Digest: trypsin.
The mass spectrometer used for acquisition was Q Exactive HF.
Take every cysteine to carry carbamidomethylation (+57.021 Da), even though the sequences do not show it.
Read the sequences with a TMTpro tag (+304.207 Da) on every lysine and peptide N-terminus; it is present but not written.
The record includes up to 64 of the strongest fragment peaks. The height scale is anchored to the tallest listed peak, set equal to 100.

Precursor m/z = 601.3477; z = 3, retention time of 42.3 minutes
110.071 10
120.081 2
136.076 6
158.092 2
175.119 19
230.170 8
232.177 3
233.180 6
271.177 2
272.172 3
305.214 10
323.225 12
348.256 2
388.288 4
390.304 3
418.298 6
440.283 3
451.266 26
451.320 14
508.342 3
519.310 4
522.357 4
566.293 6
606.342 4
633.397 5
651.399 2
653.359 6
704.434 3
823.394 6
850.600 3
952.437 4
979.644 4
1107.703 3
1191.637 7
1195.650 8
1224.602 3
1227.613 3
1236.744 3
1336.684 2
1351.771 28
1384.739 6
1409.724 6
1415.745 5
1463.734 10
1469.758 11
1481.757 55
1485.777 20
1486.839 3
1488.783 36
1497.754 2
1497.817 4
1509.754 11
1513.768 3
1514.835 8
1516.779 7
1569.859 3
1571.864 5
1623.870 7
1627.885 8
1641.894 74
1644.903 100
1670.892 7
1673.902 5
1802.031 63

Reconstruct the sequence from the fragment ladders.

The precursor at m/z 601.3477 with charge 3+ has a neutral mass of 1801.021 Da.

y series, read from the C-terminus, starting from water plus a proton (19.018):
y1 175.119: +156.101 = R
y3 451.266: +276.147 = a mass that would fit L/I + Y
y4 566.293: +115.027 = D
y6 823.394: +257.101 = a mass that would fit A + W, or C(+57.02) + P, or E + Q
y7 952.437: +129.043 = E
y8 1384.739: +432.302 = K(+304.21)
Whole peptide (MH+) minus the last y ion: 417.29 = L/I with the terminal +304.21

For the b series, read from the N-terminus and start from a proton (1.007):
b1 418.298: +417.291 = L/I with the terminal +304.21
b2 850.600: +432.302 = K(+304.21)
b3 979.644: +129.044 = E
b4 1107.703: +128.059 = Q
b5 1236.744: +129.041 = E
b6 1351.771: +115.027 = D
b7 1514.835: +163.064 = Y
Last b -> MH+ - H2O (whole peptide): 269.18 = a mass that would fit L/I + R

Given the precursor mass, the b ion at 1514.835 and the y ion at 175.119 break bonds that are 113.08 apart: L/I

So the match is IKEQEDYIR, and its mass works out to 1801.023 Da. The steps do not tell L from I, so the letters chosen there are not shown by the ladders.

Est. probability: 0.99
Peak identities:
| m/z | ion |
|---|---|
| 136.076 | imm Y |
| 158.092 | y1-17 |
| 175.119 | y1 |
| 271.177 | y2-17 |
| 305.214 | intact tag |
| 390.304 | a1 |
| 418.298 | b1 |
| 451.266 | y3 |
| 566.293 | y4 |
| 823.394 | y6 |
| 850.600 | b2 |
| 952.437 | y7 |
| 979.644 | b3 |
| 1107.703 | b4 |
| 1236.744 | b5 |
| 1351.771 | b6 |
| 1384.739 | y8 |
| 1486.839 | a7 |
| 1497.817 | b7-17 |
| 1514.835 | b7 |
| 1802.031 | p |